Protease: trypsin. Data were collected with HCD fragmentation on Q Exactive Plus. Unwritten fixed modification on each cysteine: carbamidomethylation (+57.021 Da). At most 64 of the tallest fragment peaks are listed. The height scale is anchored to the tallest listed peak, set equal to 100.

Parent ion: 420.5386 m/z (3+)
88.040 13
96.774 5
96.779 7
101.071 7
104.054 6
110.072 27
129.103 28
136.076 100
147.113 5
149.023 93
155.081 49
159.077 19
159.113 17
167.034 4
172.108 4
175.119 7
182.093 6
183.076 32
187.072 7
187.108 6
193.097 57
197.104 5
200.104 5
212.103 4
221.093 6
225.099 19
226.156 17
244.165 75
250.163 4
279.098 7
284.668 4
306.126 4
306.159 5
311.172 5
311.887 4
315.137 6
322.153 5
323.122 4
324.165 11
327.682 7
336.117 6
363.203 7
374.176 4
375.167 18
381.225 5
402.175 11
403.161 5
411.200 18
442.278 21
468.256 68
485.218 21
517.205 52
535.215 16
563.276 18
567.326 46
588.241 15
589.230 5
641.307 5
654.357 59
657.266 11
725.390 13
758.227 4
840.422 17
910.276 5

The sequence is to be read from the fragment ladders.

The 3+ precursor ion, m/z 420.5386, has neutral mass 1258.594 Da.

The y series goes from the C-terminus, and its starting value is water plus a proton (19.018):
y1 147.113: +128.095 = K
y2 244.165: +97.052 = P
y3 381.225: +137.060 = H
y4 468.256: +87.031 = S
y5 567.326: +99.070 = V
y6 654.357: +87.031 = S
y7 725.390: +71.033 = A
y8 840.422: +115.032 = D
Remaining mass between the last y ion and MH+: 419.18 = an unresolved gap

b series from the N-terminal end, starting value H+ (1.007):
b2 200.104: +199.097 = a mass that would fit A + Q
b ion 535.215: +335.111 = an unresolved gap

The complement of y 840.422 lies 220.08 from b 200.104: a mass that would fit G + Y

Together the steps give [gap 199.097][gap 220.08]DASVSHPK, with each open stretch written as its mass.

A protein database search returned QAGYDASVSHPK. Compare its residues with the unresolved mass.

QA accounts for the 199.097 gap (calc. 199.096).
GY accounts for the 220.08 gap (calc. 220.085).
Whole peptide: calculated 1258.594 Da, measured 1258.594.

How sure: high, 99%
Matched peaks: immonium D 88.040 | a1+ 101.071 | immonium H 110.072 | y1-H2O+ 129.103 | immonium Y 136.076 | y1+ 147.113 | int. AS 159.077 | int. SV-CO 159.113 | a2+ 172.108 | b2-H2O+ 182.093 | b2-NH3+ 183.076 | int. DA 187.072 | int. SV 187.108 | int. GY-CO 193.097 | int. SH-CO 197.104 | b2+ 200.104 | int. GY 221.093 | int. SH 225.099 | y2-H2O+ 226.156 | y2+ 244.165 | int. YD 279.098 | int. VSH-H2O 306.159 | int. SHP 322.153 | int. VSH 324.165 | y6++ 327.682 | int. GYD 336.117 | y7++ 363.203 | y3+ 381.225 | b4-H2O+ 402.175 | b4-NH3+ 403.161 | int. SVSH 411.200 | y4+ 468.256 | b5-H2O+ 517.205 | b5+ 535.215 | y5+ 567.326 | b6-H2O+ 588.241 | b6-NH3+ 589.230 | y6+ 654.357 | y7+ 725.390 | y8+ 840.422